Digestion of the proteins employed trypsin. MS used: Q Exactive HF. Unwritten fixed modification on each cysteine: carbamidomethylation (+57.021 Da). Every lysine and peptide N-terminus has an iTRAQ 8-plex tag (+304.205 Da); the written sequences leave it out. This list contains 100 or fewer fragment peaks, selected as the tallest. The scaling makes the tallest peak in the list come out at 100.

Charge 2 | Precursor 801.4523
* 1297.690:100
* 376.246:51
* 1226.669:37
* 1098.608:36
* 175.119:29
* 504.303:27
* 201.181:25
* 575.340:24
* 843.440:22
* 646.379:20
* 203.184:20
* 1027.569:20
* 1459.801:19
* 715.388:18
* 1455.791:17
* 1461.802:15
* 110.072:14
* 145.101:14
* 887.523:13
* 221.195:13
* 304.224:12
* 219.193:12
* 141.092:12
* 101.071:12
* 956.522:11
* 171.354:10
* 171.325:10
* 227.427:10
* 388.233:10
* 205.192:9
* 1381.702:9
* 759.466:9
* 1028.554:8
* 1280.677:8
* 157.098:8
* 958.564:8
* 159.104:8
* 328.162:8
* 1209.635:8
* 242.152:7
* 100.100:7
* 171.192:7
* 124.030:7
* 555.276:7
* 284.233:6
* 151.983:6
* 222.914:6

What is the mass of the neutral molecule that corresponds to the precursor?
Subtract 1.00728 from the m/z and multiply the result by 2: 1600.890 Da.

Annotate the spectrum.
- Imm-Q, 101.071
- y1, 175.119
- internal LQ, 242.152
- internal QAQ, 328.162
- b1, 376.246
- y3, 388.233
- b2, 504.303
- b3, 575.340
- b4, 646.379
- y6, 715.388
- b5, 759.466
- y7, 843.440
- b6, 887.523
- y8, 956.522
- b7, 958.564
- y9, 1027.569
- y10, 1098.608
- y11-NH3, 1209.635
- y11, 1226.669

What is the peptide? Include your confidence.
AQAALQAQQVNR
Estimated confidence: very high, 99%

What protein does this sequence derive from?
Transcription initiation factor TFIID subunit 6 (A0A8C2Y214), residues 468 to 479; it is shared, with other genes numbering 2.

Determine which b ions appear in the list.
b1, b2, b3, b4, b5, b6 and b7.

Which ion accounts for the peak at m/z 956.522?
m/z 956.522 is y8: the last 8 residues (LQAQQVNR), charge 1+.